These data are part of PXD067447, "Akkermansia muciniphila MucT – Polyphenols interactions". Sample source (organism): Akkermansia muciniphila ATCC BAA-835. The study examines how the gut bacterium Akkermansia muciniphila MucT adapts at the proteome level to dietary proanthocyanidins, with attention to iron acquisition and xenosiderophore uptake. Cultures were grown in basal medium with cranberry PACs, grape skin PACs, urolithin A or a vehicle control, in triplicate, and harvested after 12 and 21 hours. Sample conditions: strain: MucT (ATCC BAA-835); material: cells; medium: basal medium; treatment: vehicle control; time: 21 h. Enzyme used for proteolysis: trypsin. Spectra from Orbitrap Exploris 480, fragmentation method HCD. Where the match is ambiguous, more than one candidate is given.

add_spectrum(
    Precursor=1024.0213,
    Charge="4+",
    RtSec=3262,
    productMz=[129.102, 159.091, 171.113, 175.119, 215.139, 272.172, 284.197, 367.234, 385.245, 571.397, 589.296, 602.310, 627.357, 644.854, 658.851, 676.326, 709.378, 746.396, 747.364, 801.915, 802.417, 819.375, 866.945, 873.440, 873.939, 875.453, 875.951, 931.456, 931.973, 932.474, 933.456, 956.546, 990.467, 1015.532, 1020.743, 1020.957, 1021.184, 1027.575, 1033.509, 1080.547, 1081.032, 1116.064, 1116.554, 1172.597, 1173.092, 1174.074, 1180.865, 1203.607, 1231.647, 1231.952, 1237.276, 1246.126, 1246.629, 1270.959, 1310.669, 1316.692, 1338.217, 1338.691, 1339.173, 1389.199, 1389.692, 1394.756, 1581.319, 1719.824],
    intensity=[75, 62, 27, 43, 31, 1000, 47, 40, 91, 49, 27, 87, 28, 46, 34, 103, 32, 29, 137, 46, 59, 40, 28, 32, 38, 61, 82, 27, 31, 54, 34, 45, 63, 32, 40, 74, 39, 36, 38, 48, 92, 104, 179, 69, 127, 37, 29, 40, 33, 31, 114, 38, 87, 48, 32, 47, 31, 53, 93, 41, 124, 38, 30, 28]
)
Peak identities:
- 159.091: imm. W
- 171.113: b2
- 175.119: y1
- 215.139: internal IT
- 272.172: y2
- 284.197: b3
- 367.234: b4-H2O
- 385.245: b4
- 589.296: y5
- 602.310: b11^2
- 658.851: b12^2
- 676.326: y6
- 709.378: b13^2
- 747.364: y7
- 801.915: b15^2
- 802.417: b15^2 iso1
- 866.945: b16-NH3^2
- 873.440: y16^2
- 873.939: y16^2 iso1
- 875.453: b16^2
- 875.951: b16^2 iso1
- 933.456: y8
- 990.467: y9
- 1015.532: b19-NH3^2
- 1172.597: y21^2
- 1173.092: y21^2 iso1
- 1203.607: b11
- 1246.126: y22^2
- 1246.629: y22^2 iso1
- 1316.692: b12
- 1389.199: y25^2
- 1389.692: y25^2 iso1
Call: LGITPQEHVNNITGQFLALWDRLGISNDGWASTTDPR (0.99)
Modified residues: none; Theoretical neutral mass: 4092.0453 Da; Intensity explained: 63%; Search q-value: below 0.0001; Protein match: Methionine--tRNA ligase (Amuc_2103, B2UPN4); Location: 75-111